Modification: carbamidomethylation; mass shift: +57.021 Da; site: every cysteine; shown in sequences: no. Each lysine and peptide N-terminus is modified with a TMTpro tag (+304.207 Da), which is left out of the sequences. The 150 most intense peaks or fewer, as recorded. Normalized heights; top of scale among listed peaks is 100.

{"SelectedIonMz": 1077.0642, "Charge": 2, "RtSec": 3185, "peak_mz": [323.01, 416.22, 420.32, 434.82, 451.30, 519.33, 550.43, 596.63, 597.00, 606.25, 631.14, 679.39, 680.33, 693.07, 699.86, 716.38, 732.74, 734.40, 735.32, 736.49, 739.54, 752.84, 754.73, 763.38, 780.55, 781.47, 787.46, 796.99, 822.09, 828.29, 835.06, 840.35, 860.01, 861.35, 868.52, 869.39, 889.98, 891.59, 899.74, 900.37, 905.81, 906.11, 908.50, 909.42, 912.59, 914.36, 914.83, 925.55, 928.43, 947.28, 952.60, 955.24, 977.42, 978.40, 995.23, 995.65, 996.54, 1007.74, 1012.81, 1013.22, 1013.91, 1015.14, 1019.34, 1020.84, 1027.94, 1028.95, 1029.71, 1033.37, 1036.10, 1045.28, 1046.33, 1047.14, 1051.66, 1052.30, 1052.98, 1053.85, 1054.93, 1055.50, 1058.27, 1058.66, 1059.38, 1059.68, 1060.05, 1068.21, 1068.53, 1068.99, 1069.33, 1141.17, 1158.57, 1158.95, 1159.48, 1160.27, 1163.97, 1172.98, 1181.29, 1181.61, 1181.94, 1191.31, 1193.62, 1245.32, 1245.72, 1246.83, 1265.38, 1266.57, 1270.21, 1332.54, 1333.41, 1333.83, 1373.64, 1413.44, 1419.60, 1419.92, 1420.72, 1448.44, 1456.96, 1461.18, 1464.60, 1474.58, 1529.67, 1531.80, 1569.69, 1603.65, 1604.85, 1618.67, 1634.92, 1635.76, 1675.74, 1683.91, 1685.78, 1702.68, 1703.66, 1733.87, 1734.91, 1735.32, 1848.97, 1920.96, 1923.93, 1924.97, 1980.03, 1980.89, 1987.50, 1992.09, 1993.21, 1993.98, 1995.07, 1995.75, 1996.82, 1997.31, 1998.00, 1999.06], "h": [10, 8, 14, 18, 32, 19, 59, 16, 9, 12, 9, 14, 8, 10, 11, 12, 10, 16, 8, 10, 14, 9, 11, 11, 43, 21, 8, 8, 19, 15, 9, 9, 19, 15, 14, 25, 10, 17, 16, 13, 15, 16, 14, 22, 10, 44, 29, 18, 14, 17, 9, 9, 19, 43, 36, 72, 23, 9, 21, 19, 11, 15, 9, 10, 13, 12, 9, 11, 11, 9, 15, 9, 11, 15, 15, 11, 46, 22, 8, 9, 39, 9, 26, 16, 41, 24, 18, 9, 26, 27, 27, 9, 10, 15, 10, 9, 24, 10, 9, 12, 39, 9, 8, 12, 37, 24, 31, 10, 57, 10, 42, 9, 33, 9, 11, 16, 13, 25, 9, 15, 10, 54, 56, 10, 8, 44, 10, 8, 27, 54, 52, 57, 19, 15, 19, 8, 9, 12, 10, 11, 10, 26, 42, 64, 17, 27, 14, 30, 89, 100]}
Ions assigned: 451.30 is y1 +K, 550.43 is y2 +V, 679.39 is y3 +E, 780.55 is y4 +T, 995.65 is y6 +SQ, 1245.72 is y8 +SY, 1332.54 is y9 +S, 1419.60 is y10 +S, 1634.92 is y12 +SQ, 1733.87 is y13 +V, 420.32 is b1 +D, 519.33 is b2 +V, 606.25 is b3 +S, 734.40 is b4 +Q, 1373.64 is b10, 1474.58 is b11 +T, 1603.65 is b12 +E, 1702.68 is b13 +V, 716.38 is b4-18, 1685.78 is b13-17, 891.59 is y5-17 or b6-17, 908.50 is y5 or b6, 977.42 is b7-18 or y6-18, 1158.57 is y7 or b8, 1068.53 is prec-18(2+), 735.32 is b4 isotope, 781.47 is y4 isotope, 996.54 is y6 isotope, 1246.83 is y8 isotope, 1604.85 is b12 isotope, 1703.66 is b13 isotope, 1734.91 is y13 isotope
Top hit: DVSQSSSYSQTEVK
ID confidence: almost certain
Formula: C79[13C]14H151N19[15N]4O34
Calculated mass: 2152.1145 Da
Bond coverage: 11 of 13
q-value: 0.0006
Residues the ladder does not order: S7-Y8, S9-Q10

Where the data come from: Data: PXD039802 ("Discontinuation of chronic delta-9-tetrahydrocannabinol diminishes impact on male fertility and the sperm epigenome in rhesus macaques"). The sample was prepared from Macaca mulatta. Conditions of this sample: run type: fraction series; material: seminal fluid; mixed conditions: pre-THC, moderate THC, heavy THC and post-discontinuation samples plus pooled reference. The protein sample was treated with trypsin for digestion. Acquisition instrument: Orbitrap Fusion. MS2 resolution: low (0.5 m/z tolerance).